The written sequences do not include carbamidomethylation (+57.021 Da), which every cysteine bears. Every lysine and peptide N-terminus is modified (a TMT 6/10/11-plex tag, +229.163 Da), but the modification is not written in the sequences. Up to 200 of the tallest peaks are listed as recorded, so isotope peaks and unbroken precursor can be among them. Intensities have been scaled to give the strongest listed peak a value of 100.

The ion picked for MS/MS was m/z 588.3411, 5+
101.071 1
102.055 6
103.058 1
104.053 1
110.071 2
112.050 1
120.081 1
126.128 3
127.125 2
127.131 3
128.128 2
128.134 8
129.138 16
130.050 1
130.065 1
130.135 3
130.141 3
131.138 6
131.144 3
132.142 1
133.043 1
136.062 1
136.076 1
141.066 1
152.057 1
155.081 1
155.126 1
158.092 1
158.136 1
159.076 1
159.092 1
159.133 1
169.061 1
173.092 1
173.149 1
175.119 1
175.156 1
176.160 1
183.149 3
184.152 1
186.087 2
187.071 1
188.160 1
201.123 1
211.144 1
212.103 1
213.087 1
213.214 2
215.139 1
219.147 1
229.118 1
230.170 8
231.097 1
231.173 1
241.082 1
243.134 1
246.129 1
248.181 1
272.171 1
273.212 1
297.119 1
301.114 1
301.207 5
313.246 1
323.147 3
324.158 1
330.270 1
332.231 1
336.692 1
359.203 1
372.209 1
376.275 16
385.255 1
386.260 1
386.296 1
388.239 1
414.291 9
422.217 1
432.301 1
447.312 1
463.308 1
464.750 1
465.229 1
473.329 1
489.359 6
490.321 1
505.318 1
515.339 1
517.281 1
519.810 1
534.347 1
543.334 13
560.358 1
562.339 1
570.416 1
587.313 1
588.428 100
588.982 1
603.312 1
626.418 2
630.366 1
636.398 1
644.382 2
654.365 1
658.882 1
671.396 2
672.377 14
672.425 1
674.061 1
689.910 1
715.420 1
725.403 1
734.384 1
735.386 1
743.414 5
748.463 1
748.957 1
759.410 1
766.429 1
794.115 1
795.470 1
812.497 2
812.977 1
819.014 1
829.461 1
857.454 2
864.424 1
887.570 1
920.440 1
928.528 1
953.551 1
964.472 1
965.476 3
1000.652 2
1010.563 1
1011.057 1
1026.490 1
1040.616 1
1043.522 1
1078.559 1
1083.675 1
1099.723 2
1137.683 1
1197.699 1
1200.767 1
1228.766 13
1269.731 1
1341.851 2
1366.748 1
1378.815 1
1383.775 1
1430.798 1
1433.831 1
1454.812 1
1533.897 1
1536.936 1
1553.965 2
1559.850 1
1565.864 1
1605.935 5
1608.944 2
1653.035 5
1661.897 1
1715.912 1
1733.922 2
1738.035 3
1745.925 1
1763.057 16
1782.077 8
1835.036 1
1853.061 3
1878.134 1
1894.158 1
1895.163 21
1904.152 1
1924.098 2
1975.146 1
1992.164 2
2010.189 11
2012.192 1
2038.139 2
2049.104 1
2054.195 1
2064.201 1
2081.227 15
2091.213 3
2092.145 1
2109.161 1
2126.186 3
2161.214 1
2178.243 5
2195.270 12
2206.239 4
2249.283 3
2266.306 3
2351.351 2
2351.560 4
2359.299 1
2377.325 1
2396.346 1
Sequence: ALEEANADLEVKIRDWHLK (confidence 99%)
PTMs: only the fixed ones; Calculated monoisotopic mass: 2936.6692 Da; Precursor mass error: -0.0 ppm; Share of listed intensity explained: 51%; Protein: Keratin, type I cytoskeletal 13 (KRT13, P13646); Residues: 124-142; Neutral mass: 2936.669 Da
Labelled peaks: immonium E (102.055), immonium E iso1 (103.058), immonium H (110.071), reporter ion (126.128), reporter ion (127.125), reporter ion (127.131), reporter ion (128.128), reporter ion (128.134), reporter ion (129.138), reporter ion (130.135), reporter ion (130.141), reporter ion (131.138), reporter ion (131.144), reporter ion iso1 (132.142), AN-CO internal (158.092), AD-CO internal (159.076), immonium W (159.092), AN internal (186.087), AD internal (187.071), DL-CO internal (201.123), LE-CO internal (215.139), DL internal (229.118), whole tag (230.170), whole tag iso1 (231.173), LE internal (243.134), a1 (273.212), NAD internal (301.114), b1 (301.207), y1 (376.275), a2 (386.296), b2 (414.291), y2 (489.359), a3 (515.339), b3 (543.334), VKI internal (570.416), y3 (626.418), a4 (644.382), b4-H2O (654.365), b4 (672.377), a5 (715.420), b5-H2O (725.403), b5 (743.414), y4-NH3 (795.470), y4 (812.497), a6 (829.461), b6 (857.454), b8-NH3 (1026.490), b8 (1043.522), y8-NH3 (1536.936), y8 (1553.965), y9 (1653.035), y10 (1782.077), y11-NH3 (1878.134), y11 (1895.163), y12-H2O (1992.164), y12 (2010.189), y13-NH3 (2064.201), y13 (2081.227), b15-NH3 (2109.161), b15 (2126.186), y14-NH3 (2178.243), y14 (2195.270), y15-NH3 (2249.283), y15 (2266.306), y16-H2O (2377.325)

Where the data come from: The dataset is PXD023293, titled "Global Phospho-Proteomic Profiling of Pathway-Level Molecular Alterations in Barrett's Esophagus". In terms of species, the sample is from Homo sapiens. The sample: material: esophageal biopsy; multiplexed: Barrett's esophagus, paired adjacent normal and non-Barrett's control biopsies. Peptides were generated by digestion with trypsin. Measurements were performed with Q Exactive HF-X as the instrument. Fragment peaks have been charge-reduced to 1+ wherever their charge could be determined.